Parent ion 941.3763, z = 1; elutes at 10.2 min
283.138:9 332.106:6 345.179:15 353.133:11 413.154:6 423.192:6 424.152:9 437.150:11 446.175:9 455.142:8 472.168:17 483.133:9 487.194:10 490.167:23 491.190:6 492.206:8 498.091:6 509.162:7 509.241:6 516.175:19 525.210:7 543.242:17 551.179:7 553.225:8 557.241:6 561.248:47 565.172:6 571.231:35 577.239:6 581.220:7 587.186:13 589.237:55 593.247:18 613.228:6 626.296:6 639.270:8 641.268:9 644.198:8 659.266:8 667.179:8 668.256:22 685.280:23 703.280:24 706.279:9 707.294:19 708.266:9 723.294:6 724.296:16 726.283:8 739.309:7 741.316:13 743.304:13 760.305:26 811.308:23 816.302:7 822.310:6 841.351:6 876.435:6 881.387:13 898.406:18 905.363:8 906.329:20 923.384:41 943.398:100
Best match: SEDTGVNGY (prob. 0.99)
Formula: C38H56N10O18 | Mass error: -8.9 ppm | Intensity explained: 40% | Cleavages seen: 6 of 8 | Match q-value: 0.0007 | Source protein: Bromo adjacent homology domain-containing 1 protein (BAHD1, Q8TBE0) | Measured neutral mass: 940.369 Da | Stretches of unproven order: S1-D3
Identified fragments: {"332.106": "b(3)", "353.133": "y(3)", "472.168": "b(5)-H2O", "490.167": "b(5)", "492.206": "y(5)-NH3", "509.241": "y(5)", "561.248": "a(6)", "571.231": "b(6)-H2O", "589.237": "b(6)", "593.247": "y(6)-NH3", "685.280": "b(7)-H2O", "703.280": "b(7)", "707.294": "y(7)-H2O", "708.266": "y(7)-NH3", "760.305": "b(8)", "923.384": "precursor-H2O"}

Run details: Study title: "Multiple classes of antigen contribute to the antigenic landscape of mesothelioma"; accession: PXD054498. The sample material stems from Homo sapiens. Sample details: material: pleural effusion cells; clinical group: epithelioid malignant pleural mesothelioma; extract: HLA class I peptides (W6/32 immunoprecipitation). No digest: the peptides were measured without adding a protease. Spectrometer: Bruker Daltonics timsTOF series.